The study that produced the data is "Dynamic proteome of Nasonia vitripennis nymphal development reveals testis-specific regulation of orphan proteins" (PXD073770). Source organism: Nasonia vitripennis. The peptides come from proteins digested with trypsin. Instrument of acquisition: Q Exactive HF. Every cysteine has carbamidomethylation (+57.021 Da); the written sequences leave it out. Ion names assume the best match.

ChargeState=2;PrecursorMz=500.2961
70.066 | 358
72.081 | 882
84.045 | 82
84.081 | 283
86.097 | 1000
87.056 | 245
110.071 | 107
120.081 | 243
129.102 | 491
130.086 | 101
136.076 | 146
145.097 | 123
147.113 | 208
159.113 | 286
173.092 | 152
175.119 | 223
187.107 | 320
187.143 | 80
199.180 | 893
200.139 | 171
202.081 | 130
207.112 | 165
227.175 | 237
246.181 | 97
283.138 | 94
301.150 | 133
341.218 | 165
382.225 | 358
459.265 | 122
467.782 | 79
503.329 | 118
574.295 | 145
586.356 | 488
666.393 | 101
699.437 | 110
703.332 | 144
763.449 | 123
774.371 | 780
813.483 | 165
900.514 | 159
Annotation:
  147.113 y(1)+
  246.181 y(2)+
  586.356 y(6)+
  699.437 y(7)+
  813.483 y(8)+
  900.514 y(9)+
  187.107 b(2)+
  301.150 b(3)+
  129.102 y(1)-H2O+
  130.086 y(1)-NH3+
  341.218 y(7)-H2O++
  283.138 b(3)-H2O+
  159.113 a(2)+
  202.081 internal SN
  70.066 imm P
  72.081 imm V
  84.081 imm K-NH3
  86.097 imm L/I
  87.056 imm N
Proposed peptide: VSNISPGVVK (confidence 0.99)
Mass error: +1.6 ppm | Matched intensity: 55% | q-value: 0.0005 | Precursor neutral mass: 998.578 Da
Probable second peptide in the scan: LIAEDVQGR, charge 2, m/z 500.77; its peaks: y(1)+ 175.119, b(2)+ 227.175, y(4)+ 459.265, y(5)+ 574.295, y(6)+ 703.332, y(7)+ 774.371